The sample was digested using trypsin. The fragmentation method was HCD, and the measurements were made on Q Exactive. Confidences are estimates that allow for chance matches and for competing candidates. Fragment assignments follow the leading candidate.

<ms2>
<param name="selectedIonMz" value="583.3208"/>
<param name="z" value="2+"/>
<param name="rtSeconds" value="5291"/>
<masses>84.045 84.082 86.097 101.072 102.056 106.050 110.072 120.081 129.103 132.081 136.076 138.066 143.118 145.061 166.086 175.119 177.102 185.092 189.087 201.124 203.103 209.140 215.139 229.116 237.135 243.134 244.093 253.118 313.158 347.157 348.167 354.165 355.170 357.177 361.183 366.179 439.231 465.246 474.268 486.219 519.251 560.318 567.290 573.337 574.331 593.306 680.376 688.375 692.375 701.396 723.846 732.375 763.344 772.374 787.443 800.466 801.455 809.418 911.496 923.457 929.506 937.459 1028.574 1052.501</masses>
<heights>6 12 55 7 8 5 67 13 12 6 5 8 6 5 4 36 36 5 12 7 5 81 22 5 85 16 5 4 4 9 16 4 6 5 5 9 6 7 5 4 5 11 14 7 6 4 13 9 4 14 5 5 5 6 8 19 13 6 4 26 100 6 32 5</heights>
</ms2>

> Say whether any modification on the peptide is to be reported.
Negative.

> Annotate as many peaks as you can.
175.119 y1 | 361.183 y3 | 474.268 y4 | 573.337 y5 | 701.396 y6 | 800.466 y7 | 929.506 y8 | 1028.574 y9 | 237.135 b2 | 366.179 b3 | 465.246 b4 | 593.306 b5 | 692.375 b6 | 911.496 y8-H2O | 348.167 b3-H2O | 787.443 b7-H2O | 209.140 a2 | 357.177 internal EVQ | 84.045 imm E-H2O | 86.097 imm L/I | 101.072 imm Q | 102.056 imm E | 110.072 imm H

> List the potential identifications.
1. HVEVQVLADR	99%